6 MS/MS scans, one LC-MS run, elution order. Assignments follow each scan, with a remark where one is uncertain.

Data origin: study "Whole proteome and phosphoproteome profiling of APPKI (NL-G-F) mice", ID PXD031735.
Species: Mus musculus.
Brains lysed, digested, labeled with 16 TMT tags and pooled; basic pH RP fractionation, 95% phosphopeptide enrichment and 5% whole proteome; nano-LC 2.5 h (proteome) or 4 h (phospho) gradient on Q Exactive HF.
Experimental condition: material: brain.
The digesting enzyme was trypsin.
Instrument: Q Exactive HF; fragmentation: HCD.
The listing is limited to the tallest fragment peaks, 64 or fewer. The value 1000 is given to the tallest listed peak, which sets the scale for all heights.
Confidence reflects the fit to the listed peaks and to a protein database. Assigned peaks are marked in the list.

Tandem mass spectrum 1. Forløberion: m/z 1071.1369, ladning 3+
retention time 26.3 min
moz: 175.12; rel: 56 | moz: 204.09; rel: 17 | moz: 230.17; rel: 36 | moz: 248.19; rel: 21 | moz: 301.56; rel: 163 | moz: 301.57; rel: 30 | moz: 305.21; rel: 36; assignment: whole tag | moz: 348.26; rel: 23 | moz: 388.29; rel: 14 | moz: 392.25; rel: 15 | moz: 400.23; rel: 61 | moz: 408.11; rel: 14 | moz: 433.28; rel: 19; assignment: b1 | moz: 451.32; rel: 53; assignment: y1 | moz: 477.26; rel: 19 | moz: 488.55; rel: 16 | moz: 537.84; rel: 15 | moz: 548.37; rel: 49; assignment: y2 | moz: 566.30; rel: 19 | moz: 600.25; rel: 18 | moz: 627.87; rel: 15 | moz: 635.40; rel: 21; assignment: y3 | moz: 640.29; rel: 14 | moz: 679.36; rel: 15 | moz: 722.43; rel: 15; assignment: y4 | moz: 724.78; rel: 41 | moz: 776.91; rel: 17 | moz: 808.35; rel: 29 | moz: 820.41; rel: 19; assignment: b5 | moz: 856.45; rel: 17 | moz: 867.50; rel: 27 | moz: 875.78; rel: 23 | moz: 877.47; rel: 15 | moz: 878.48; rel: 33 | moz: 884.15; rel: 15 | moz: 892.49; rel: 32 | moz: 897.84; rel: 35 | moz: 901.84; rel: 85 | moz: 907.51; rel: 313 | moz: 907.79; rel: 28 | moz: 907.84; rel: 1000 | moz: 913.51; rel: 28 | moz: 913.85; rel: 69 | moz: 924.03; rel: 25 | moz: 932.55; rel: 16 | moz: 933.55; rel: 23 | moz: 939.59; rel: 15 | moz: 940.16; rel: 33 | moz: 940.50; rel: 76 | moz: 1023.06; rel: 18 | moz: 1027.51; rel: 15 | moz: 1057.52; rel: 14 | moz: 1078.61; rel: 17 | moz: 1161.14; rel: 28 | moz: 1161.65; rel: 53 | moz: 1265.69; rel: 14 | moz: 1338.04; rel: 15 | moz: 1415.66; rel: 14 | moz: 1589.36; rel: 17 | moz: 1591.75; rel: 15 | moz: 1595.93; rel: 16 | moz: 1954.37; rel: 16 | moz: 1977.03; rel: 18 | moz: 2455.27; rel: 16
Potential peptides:
* [+304.2071]-QQGSDY[+79.9663]TSTSEEEY[+79.9663]GSHHSSPK[+304.2071] selected as M+2 - very weak
* [+304.2071]-QQGSDY[+79.9663]TSTSEEEYGS[+79.9663]HHSSPK[+304.2071] selected as M+2 - very weak
* [+304.2071]-QQGSDY[+79.9663]TS[+79.9663]TSEEEYGSHHSSPK[+304.2071] selected as M+2 - very weak
* [+304.2071]-QQGSDY[+79.9663]TSTS[+79.9663]EEEYGSHHSSPK[+304.2071] selected as M+2 - very weak

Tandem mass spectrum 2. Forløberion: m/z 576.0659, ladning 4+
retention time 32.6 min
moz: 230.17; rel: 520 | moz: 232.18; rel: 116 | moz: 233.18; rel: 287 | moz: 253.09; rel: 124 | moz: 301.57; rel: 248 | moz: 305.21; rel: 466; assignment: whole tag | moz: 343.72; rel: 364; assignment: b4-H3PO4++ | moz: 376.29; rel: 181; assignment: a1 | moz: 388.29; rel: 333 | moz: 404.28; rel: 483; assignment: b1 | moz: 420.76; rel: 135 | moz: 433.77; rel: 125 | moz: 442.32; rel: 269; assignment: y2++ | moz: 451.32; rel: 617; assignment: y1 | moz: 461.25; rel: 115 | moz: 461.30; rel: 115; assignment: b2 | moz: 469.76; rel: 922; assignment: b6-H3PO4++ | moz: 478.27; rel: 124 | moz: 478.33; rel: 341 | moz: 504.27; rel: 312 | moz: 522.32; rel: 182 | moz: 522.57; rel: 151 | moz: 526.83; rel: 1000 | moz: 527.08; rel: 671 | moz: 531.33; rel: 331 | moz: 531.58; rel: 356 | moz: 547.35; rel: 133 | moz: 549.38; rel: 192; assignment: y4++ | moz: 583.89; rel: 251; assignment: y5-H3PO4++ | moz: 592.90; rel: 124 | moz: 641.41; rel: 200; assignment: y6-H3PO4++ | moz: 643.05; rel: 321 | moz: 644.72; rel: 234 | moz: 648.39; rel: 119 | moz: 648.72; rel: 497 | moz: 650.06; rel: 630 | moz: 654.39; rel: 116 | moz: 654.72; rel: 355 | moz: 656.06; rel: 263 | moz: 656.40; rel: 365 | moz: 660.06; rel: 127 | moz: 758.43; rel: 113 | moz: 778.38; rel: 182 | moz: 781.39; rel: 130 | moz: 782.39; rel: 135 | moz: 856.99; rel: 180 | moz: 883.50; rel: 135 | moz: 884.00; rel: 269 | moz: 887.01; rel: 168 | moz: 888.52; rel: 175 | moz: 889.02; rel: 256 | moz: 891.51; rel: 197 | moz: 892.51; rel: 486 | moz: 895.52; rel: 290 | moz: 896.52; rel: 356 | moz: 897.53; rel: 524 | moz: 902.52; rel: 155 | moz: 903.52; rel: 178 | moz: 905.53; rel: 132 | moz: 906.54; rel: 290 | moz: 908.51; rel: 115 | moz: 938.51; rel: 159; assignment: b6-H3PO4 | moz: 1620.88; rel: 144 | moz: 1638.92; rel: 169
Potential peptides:
* [+304.2071]-VGS[+79.9663]RHDS[+79.9663]TLK[+304.2071]K[+304.2071] selected as M+1 - very weak

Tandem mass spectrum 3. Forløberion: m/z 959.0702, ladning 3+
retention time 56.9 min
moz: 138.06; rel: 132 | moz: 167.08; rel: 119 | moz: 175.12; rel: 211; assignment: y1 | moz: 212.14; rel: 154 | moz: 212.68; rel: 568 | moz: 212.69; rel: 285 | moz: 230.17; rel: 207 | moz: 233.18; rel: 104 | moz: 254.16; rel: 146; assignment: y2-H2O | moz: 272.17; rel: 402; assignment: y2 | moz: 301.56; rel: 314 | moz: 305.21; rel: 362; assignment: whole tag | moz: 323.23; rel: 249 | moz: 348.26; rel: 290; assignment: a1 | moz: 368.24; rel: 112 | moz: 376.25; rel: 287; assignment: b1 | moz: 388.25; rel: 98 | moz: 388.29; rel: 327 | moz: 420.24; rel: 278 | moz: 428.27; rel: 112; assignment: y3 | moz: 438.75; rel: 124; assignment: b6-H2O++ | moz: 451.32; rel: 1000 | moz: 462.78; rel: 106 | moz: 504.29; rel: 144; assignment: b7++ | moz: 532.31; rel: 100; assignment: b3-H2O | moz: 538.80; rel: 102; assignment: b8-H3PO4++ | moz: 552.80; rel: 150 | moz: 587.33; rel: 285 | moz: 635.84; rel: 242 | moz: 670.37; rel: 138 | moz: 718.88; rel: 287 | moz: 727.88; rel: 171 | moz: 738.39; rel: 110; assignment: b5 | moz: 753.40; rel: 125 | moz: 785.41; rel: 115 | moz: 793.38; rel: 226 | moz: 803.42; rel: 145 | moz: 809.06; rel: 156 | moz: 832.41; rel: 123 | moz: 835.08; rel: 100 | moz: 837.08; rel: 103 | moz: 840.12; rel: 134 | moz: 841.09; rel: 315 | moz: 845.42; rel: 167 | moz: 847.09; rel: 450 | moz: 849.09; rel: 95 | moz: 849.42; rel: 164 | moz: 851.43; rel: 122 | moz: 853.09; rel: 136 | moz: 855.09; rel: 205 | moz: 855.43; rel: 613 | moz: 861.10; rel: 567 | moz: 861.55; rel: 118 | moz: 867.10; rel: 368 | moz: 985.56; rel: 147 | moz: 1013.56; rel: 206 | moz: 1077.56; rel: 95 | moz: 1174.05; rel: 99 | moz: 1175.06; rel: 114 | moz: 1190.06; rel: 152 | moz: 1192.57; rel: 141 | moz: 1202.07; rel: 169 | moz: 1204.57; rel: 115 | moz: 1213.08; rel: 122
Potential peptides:
* [+304.2071]-ASSTSRLS[+79.9663]STSFMS[+79.9663]EQS[+79.9663]ERPR - very weak
* [+304.2071]-ASSTSRLS[+79.9663]STS[+79.9663]FMSEQS[+79.9663]ERPR - very weak
* [+304.2071]-ASSTSRLS[+79.9663]S[+79.9663]TSFMSEQS[+79.9663]ERPR - very weak
* [+304.2071]-ASSTSRLS[+79.9663]ST[+79.9663]SFMSEQS[+79.9663]ERPR - very weak

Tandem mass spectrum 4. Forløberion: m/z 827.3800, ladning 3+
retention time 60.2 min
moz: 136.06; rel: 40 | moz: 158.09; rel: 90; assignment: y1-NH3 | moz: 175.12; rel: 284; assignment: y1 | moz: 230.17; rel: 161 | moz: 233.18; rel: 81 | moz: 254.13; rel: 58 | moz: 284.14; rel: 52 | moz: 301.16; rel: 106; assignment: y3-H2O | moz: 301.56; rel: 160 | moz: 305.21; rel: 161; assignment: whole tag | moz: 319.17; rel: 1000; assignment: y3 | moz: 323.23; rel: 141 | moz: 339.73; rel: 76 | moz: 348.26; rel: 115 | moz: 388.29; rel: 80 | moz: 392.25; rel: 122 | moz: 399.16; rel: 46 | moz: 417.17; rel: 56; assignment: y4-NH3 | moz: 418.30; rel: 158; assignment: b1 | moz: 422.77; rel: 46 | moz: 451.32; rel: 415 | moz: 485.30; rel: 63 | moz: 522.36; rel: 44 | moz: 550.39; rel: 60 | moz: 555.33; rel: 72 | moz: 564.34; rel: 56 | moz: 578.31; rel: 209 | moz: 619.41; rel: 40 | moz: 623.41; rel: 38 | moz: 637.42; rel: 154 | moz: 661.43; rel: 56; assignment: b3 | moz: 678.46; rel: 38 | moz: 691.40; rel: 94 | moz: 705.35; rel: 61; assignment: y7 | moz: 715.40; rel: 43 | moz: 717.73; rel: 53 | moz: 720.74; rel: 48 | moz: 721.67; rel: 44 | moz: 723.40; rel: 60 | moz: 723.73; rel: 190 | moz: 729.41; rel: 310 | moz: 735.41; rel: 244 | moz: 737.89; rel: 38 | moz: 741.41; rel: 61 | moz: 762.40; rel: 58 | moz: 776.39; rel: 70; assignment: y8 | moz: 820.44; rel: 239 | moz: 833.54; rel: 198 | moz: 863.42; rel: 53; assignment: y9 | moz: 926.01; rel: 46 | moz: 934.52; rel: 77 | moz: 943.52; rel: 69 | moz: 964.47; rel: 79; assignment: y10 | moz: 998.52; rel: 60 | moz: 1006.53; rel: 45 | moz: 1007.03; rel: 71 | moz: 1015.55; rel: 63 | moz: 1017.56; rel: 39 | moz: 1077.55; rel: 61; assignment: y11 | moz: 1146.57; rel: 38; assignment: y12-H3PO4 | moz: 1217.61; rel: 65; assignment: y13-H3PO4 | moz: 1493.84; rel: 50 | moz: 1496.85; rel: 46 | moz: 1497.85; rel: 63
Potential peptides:
* [+304.2071]-LSRS[+79.9663]RT[+79.9663]AS[+79.9663]LTSAASIDGSR - moderate
* [+304.2071]-LS[+79.9663]RS[+79.9663]RTAS[+79.9663]LTSAASIDGSR - very weak
* [+304.2071]-LS[+79.9663]RSRT[+79.9663]AS[+79.9663]LTSAASIDGSR - very weak

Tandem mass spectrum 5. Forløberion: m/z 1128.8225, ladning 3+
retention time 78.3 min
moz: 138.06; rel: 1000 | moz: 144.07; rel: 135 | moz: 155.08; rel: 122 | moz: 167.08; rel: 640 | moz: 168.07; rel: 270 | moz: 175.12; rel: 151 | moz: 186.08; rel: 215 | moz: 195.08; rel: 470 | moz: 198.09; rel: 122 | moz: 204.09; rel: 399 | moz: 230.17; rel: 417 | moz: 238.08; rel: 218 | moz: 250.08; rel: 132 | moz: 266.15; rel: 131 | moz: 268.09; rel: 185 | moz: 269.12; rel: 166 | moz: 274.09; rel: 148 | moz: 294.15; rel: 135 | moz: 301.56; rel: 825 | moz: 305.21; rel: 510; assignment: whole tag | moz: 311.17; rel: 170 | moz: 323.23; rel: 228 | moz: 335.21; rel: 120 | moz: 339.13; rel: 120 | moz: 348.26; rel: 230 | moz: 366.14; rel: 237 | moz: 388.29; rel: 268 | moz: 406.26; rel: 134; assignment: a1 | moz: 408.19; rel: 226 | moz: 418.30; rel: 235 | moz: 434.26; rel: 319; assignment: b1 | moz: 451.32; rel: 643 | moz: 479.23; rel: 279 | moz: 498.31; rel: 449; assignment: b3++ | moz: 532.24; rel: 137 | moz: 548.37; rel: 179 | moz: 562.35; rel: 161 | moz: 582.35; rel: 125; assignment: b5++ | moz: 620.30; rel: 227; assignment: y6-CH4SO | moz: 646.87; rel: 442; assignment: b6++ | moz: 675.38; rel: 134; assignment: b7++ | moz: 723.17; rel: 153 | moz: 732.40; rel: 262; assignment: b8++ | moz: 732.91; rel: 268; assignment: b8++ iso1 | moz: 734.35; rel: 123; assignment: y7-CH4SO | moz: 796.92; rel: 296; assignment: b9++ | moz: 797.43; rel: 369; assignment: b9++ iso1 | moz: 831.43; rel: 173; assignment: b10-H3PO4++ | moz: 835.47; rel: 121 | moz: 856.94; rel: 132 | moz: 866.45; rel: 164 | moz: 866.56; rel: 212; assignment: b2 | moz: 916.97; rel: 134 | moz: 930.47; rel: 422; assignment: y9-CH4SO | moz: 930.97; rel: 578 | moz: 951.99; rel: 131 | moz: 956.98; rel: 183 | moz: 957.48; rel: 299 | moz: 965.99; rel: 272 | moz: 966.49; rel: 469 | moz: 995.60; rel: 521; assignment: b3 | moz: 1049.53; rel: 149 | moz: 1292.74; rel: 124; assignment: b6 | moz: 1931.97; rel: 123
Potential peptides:
* [+304.2071]-EK[+304.2071]EPAEGNES[+79.9663]S[+79.9663]EAPS[+79.9663]PVNAM[+15.9949]NSFV - weak
* [+304.2071]-EK[+304.2071]EPAEGNES[+79.9663]SEAPS[+79.9663]PVNAM[+15.9949]NS[+79.9663]FV - very weak
* [+304.2071]-EK[+304.2071]EPAEGNES[+79.9663]S[+79.9663]EAPSPVNAM[+15.9949]NS[+79.9663]FV - very weak

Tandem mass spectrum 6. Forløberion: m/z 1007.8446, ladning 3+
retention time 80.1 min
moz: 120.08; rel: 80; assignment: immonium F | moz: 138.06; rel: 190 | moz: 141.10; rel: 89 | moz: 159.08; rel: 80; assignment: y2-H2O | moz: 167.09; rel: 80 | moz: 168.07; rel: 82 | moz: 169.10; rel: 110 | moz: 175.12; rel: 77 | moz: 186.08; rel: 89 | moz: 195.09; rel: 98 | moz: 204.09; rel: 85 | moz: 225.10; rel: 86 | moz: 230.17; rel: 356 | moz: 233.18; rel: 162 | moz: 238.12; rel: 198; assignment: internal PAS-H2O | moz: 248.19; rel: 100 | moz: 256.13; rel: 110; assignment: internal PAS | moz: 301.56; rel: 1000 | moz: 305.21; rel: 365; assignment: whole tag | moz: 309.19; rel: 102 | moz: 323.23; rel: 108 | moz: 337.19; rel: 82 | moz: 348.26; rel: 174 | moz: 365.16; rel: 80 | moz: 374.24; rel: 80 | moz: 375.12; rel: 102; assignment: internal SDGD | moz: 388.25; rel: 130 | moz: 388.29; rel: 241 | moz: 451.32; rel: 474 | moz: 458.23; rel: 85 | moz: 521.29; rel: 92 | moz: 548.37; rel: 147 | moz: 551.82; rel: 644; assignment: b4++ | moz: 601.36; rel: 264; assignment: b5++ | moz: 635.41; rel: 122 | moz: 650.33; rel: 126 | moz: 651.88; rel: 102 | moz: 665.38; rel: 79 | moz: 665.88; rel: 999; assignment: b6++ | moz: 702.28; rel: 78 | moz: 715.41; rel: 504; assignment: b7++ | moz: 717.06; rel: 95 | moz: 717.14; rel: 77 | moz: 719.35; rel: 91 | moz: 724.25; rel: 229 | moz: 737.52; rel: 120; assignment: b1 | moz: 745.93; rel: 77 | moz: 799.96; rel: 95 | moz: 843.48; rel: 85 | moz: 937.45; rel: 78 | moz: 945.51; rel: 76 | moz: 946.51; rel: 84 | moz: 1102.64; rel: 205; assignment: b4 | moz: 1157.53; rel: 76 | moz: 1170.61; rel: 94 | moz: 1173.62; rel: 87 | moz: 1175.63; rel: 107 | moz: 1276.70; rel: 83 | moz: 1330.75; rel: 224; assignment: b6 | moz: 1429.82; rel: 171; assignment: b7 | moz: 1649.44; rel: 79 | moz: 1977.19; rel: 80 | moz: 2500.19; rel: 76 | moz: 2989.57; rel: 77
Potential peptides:
* [+304.2071]-K[+304.2071]YSDVEVPASVTGHSFASDGDSGT - weak